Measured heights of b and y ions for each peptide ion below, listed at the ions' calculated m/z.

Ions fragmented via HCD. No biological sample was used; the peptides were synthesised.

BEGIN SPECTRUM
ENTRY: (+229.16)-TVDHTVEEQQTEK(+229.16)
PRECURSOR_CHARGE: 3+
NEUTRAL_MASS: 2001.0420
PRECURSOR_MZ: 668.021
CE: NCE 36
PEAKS
331.218 ... 2% b1
341.690 ... 64% b4^2
376.276 ... 53% y1
392.214 ... 100% b5^2
430.286 ... 2% b2
441.748 ... 16% b6^2
505.318 ... 48% y2
506.269 ... 67% b7^2
545.313 ... 63% b3
570.790 ... 51% b8^2
606.366 ... 91% y3
634.820 ... 32% b9^2
682.372 ... 30% b4
698.849 ... 8% b10^2
734.425 ... 45% y4
783.420 ... 20% b5
862.483 ... 23% y5
882.488 ... 14% b6
991.526 ... 23% y6
1011.531 ... 14% b7
1120.568 ... 27% y7
1140.573 ... 12% b8
1219.637 ... 2% y8
END SPECTRUM

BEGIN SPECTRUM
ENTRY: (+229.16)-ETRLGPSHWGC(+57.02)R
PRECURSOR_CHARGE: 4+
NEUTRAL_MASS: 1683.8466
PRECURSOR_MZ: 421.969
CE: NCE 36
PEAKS
175.119 ... 77% y1
308.684 ... 17% b3^2
335.150 ... 9% y2
358.158 ... 6% y5^2
359.213 ... 19% b1
392.171 ... 96% y3
393.737 ... 39% b5^2
409.205 ... 2% y10^3
442.264 ... 18% b6^2
460.260 ... 8% b2
478.711 ... 3% y8^2
485.780 ... 64% b7^2
554.309 ... 22% b8^2
578.250 ... 100% y4
715.309 ... 5% y5
802.341 ... 6% y6
970.552 ... 8% b7
END SPECTRUM

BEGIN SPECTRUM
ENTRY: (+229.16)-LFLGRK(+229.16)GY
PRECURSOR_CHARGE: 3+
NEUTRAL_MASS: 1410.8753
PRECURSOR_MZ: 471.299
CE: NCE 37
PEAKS
182.081 ... 10% y1
239.103 ... 10% y2
343.254 ... 50% b1
405.245 ... 5% y5^2
408.768 ... 14% b5^2
461.787 ... 6% y6^2
490.323 ... 100% b2
535.321 ... 37% y7^2
596.361 ... 43% y3
603.407 ... 28% b3
660.428 ... 19% b4
809.483 ... 7% y5
816.529 ... 10% b5
922.567 ... 4% y6
1069.636 ... 6% y7
END SPECTRUM

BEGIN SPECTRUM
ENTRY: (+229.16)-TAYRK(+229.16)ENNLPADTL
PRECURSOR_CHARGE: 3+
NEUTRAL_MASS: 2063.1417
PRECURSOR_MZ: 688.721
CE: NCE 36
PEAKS
132.102 ... 25% y1
233.150 ... 40% y2
331.218 ... 20% b1
402.255 ... 20% b2
516.266 ... 40% y5
565.318 ... 10% b3
604.364 ... 10% b6^2
661.385 ... 25% b7^2
718.407 ... 100% b8^2
774.949 ... 50% b9^2
858.994 ... 25% b11^2
867.473 ... 10% y13^2
916.507 ... 60% b12^2
END SPECTRUM

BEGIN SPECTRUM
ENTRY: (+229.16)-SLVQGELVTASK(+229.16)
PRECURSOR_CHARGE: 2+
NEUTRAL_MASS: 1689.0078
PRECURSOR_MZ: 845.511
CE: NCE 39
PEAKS
317.202 ... 74% b1
376.276 ... 45% y1
430.286 ... 100% b2
463.308 ... 46% y2
529.355 ... 79% b3
534.345 ... 42% y3
635.393 ... 73% y4
657.413 ... 39% b4
714.435 ... 18% b5
734.461 ... 39% y5
843.477 ... 67% b6
847.545 ... 23% y6
956.561 ... 44% b7
976.588 ... 8% y7
1033.609 ... 34% y8
1055.630 ... 27% b8
1156.677 ... 11% b9
1161.668 ... 23% y9
1227.715 ... 4% b10
1260.736 ... 13% y10
1314.747 ... 5% b11
1373.820 ... 8% y11
END SPECTRUM

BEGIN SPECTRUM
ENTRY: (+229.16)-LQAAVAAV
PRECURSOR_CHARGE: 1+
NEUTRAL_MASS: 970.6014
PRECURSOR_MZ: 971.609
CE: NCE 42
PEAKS
343.254 ... 70% b1
471.313 ... 100% b2
542.350 ... 79% b3
613.387 ... 61% b4
712.456 ... 13% b5
783.493 ... 4% b6
END SPECTRUM

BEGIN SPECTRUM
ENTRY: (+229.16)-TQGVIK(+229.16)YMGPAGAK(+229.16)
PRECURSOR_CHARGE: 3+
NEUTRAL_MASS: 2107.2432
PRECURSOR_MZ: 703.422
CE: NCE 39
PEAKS
331.218 ... 45% b1
376.276 ... 97% y1
447.313 ... 21% y2
459.276 ... 26% b2
504.334 ... 52% y3
516.298 ... 35% b3
543.358 ... 75% b6^2
575.371 ... 19% y4
615.366 ... 54% b4
624.889 ... 61% b7^2
672.424 ... 59% y5
690.410 ... 42% b8^2
690.907 ... 46% y9^2
718.920 ... 41% b9^2
728.450 ... 33% b5
729.446 ... 100% y6
747.449 ... 14% y10^2
796.984 ... 4% y11^2
802.965 ... 10% b11^2
825.494 ... 12% y12^2
831.476 ... 9% b12^2
860.486 ... 36% y7
866.995 ... 7% b13^2
889.524 ... 10% y13^2
1023.549 ... 26% y8
1380.807 ... 5% y9
END SPECTRUM

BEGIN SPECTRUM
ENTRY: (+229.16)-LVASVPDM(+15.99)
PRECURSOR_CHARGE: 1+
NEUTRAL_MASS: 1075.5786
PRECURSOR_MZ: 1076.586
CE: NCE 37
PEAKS
166.053 ... 4% y1
281.080 ... 5% y2
343.254 ... 46% b1
378.133 ... 11% y3
442.323 ... 42% b2
513.360 ... 58% b3
600.392 ... 100% b4
699.460 ... 16% b5
911.540 ... 3% b7
END SPECTRUM

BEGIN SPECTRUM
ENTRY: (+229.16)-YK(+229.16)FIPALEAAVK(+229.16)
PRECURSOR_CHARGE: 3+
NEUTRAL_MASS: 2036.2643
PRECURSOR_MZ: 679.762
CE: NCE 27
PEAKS
375.749 ... 1% b2^2
376.276 ... 20% y1
449.284 ... 6% b3^2
475.344 ... 20% y2
505.826 ... 100% b4^2
514.321 ... 16% y8^2
546.381 ... 20% y3
554.352 ... 3% b5^2
589.871 ... 16% b6^2
617.418 ... 22% y4
646.413 ... 28% b7^2
710.934 ... 40% b8^2
746.461 ... 43% y5
781.971 ... 24% b10^2
831.505 ... 8% b11^2
859.545 ... 4% y6
930.582 ... 1% y7
1010.644 ... 6% b4
1027.635 ... 23% y8
END SPECTRUM

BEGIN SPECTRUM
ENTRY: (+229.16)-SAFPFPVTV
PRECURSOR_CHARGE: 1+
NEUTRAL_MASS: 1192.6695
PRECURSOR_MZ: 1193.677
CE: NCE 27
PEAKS
219.134 ... 2% y2
317.202 ... 5% b1
388.239 ... 19% b2
415.255 ... 27% y4
535.308 ... 100% b3
562.324 ... 3% y5
632.361 ... 10% b4
659.376 ... 36% y6
779.429 ... 92% b5
806.445 ... 14% y7
876.482 ... 3% b6
877.482 ... 2% y8
975.550 ... 30% b7
1076.598 ... 15% b8
END SPECTRUM